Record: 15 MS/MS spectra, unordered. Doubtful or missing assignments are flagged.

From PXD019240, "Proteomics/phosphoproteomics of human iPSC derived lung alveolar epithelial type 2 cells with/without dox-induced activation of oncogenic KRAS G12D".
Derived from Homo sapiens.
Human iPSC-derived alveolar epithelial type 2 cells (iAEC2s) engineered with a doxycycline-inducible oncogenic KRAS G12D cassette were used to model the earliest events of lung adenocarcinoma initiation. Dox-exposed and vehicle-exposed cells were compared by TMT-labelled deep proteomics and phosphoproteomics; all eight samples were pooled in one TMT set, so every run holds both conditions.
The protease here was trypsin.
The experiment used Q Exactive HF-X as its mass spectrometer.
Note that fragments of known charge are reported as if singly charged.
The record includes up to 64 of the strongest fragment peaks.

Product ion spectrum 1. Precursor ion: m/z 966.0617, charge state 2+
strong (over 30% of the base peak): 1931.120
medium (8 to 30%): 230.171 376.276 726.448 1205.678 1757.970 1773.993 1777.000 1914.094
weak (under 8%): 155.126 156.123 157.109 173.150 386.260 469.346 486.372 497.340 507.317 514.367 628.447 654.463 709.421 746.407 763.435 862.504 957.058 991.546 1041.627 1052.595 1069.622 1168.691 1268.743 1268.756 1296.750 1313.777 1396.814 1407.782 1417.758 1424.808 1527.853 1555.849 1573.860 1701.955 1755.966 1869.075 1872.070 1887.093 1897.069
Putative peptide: no peptide assigned

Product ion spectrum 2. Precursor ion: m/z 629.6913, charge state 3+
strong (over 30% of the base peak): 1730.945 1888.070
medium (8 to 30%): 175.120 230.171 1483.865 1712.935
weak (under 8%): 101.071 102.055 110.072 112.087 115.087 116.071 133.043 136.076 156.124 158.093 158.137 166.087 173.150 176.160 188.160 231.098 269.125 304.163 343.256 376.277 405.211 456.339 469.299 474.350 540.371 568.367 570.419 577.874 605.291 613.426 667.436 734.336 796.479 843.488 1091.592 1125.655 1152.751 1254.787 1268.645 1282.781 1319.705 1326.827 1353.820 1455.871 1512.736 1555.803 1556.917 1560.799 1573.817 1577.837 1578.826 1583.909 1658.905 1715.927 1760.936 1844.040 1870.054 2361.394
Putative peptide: no reliable match

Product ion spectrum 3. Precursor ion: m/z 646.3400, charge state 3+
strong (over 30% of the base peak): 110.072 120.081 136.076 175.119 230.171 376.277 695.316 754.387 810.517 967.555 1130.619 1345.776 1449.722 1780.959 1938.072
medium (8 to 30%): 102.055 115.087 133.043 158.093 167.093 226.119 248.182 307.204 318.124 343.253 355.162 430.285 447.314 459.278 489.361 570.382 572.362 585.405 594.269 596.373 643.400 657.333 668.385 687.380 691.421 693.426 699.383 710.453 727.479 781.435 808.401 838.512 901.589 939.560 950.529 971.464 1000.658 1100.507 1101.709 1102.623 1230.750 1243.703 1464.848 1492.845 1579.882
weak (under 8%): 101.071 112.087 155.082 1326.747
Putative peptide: unknown

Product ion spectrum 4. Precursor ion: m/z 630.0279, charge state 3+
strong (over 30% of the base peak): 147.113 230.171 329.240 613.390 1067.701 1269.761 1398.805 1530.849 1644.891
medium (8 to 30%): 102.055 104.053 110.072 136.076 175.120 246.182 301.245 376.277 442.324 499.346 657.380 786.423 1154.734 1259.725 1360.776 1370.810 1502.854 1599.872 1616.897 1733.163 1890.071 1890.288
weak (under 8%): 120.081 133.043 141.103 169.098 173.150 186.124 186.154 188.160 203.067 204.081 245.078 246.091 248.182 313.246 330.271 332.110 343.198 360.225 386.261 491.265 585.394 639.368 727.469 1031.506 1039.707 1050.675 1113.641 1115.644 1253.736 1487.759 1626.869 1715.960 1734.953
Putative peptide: unknown

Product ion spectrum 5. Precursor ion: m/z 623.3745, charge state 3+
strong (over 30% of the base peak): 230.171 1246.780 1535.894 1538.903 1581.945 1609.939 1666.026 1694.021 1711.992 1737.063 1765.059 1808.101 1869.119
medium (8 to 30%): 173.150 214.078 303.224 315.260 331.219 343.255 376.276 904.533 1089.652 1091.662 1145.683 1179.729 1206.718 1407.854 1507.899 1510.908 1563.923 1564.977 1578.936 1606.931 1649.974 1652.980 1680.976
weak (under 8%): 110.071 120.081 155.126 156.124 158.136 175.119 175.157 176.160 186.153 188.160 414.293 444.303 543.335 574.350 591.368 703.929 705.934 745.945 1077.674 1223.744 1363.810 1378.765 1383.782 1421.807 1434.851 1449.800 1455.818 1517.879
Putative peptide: no confident match

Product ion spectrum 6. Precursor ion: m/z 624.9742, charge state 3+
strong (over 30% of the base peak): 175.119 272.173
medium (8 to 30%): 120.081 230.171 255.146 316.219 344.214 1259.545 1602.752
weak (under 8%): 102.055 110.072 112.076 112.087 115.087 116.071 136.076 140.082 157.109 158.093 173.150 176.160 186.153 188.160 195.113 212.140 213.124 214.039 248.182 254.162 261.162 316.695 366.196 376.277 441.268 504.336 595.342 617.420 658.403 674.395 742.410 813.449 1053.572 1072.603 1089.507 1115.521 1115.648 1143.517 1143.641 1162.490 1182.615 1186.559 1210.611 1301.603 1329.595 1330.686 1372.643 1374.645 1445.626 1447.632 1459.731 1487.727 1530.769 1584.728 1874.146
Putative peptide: unknown

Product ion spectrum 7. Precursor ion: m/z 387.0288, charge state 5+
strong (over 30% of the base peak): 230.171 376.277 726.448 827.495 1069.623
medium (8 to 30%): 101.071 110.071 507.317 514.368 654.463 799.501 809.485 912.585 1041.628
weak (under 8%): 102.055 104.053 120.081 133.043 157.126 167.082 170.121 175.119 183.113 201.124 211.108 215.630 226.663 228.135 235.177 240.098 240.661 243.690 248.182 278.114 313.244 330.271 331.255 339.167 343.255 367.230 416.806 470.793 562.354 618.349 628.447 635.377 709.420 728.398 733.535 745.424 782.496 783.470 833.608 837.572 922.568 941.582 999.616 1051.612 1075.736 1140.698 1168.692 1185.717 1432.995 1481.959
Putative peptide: no peptide assigned

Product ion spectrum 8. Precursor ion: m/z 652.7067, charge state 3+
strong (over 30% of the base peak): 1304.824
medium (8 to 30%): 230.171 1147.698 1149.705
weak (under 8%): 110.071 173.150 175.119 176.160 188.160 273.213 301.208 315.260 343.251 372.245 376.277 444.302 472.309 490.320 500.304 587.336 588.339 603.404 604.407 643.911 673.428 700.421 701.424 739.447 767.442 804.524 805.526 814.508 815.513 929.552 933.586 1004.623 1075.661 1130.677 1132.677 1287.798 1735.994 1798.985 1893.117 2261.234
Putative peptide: not identified

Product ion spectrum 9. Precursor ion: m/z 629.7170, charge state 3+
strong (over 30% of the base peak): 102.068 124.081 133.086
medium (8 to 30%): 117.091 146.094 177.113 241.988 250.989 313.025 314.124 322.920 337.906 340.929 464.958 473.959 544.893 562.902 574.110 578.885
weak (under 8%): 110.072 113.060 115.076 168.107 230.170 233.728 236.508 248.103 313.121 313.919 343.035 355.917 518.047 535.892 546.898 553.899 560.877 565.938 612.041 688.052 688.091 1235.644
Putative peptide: (+229.16)-QEYMK(+229.16)IFLK(+229.16) (prob. 0.40)
What each peak is: 553.899: y5(2+), 230.170: tag ion

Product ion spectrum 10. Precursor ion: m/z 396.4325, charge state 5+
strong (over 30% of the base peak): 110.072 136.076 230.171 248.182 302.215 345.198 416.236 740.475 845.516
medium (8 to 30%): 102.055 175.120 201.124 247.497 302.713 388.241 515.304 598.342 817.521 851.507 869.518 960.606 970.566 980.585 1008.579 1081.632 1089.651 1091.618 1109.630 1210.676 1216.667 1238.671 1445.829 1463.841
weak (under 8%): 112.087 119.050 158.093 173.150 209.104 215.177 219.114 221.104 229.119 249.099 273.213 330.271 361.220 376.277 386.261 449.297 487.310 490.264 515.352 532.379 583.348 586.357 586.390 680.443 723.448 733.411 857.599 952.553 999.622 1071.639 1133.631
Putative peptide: no reliable match

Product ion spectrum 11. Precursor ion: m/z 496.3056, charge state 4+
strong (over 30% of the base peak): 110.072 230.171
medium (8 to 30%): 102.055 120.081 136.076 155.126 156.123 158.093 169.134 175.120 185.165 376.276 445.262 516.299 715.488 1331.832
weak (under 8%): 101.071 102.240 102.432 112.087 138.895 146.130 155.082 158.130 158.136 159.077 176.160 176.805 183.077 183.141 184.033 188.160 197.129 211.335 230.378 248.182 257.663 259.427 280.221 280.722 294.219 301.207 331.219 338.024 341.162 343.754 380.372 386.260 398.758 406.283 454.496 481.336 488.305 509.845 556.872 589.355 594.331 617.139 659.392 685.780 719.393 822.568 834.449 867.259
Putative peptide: unidentified

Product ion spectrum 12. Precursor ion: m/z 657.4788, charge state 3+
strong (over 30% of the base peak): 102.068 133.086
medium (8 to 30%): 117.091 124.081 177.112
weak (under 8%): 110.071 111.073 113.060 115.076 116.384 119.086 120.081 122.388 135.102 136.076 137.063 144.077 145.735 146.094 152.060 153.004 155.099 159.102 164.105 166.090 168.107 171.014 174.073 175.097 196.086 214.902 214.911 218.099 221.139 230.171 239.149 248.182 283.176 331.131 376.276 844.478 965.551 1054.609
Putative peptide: unidentified

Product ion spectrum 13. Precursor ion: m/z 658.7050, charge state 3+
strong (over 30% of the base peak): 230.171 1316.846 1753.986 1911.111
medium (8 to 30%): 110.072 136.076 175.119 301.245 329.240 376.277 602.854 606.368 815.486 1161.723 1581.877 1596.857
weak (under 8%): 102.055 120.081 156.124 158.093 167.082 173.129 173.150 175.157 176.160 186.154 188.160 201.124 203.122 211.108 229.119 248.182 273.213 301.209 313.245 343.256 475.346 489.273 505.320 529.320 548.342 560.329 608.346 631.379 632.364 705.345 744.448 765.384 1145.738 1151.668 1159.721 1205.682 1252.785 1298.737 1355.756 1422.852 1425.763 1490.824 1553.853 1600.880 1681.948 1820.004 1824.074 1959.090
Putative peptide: (+229.16)-VC(+57.02)FEM(+15.99)K(+229.16)VTEK(+229.16) (prob. 0.90)
What each peak is: 230.171: tag ion, 376.277: y1, 301.245: a1, 329.240: b1, 1581.877: y9-CH4SO, 606.368: y3, 120.081: immonium F, 608.346: a3, 505.320: y2, 489.273: b2, 765.384: b4, 1205.682: b6-CH4SO, 102.055: immonium E, 1145.738: y6-CH4SO

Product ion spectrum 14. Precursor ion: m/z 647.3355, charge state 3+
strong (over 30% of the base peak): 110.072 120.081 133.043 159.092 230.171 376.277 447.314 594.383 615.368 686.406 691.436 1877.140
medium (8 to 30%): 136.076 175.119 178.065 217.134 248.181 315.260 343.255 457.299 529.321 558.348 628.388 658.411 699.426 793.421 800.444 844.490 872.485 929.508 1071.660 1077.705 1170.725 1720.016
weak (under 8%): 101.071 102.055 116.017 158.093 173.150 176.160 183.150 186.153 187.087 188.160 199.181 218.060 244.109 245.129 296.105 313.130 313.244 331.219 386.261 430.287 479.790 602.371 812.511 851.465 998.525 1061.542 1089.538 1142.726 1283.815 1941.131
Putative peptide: no peptide assigned

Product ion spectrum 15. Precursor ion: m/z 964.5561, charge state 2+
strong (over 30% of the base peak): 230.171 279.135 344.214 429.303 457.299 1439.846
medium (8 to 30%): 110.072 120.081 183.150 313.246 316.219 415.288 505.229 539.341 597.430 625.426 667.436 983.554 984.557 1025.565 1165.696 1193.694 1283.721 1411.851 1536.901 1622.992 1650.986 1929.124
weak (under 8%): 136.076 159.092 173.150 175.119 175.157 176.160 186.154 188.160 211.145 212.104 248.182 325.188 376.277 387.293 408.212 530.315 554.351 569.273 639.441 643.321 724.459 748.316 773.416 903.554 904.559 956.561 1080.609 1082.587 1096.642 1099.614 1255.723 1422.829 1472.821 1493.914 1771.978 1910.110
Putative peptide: not identified